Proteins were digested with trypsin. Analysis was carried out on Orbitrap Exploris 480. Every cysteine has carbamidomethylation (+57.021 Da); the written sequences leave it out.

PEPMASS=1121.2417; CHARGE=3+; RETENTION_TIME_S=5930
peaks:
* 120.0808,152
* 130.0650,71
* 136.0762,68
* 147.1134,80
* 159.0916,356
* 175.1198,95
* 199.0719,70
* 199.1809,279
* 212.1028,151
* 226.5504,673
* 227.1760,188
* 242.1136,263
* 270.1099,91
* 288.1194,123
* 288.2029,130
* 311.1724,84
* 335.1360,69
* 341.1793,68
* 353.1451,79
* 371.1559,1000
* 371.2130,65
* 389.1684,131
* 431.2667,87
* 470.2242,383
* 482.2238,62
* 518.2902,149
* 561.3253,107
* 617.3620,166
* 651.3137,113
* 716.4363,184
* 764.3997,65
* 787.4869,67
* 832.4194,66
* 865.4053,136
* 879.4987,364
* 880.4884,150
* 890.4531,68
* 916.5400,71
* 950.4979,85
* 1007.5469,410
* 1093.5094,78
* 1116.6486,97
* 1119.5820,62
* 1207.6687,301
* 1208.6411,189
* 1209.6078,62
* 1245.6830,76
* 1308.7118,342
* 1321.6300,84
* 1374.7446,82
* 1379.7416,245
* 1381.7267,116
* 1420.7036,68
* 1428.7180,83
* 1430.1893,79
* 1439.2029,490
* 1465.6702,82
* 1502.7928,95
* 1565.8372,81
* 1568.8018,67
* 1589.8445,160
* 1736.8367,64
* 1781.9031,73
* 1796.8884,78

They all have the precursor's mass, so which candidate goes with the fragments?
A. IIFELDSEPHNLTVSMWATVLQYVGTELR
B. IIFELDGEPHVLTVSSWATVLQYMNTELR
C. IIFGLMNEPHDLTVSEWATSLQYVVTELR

Option C. Matched b and y ions: 4 for A, 4 for B and 15 for C.

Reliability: 0.99
Ion assignments: imm F (120.0808), imm Y (136.0762), imm W (159.0916), y1+ (175.1198), a2+ (199.1809), b2+ (227.1760), y2+ (288.2029), b4+ (431.2667), y4+ (518.2902), y5+ (617.3620), y6+ (716.4363), y7+ (879.4987), y8+ (1007.5469), y10+ (1207.6687), y11+ (1308.7118), y12+ (1379.7416), y13+ (1565.8372), y15+ (1781.9031), b16+ (1796.8884)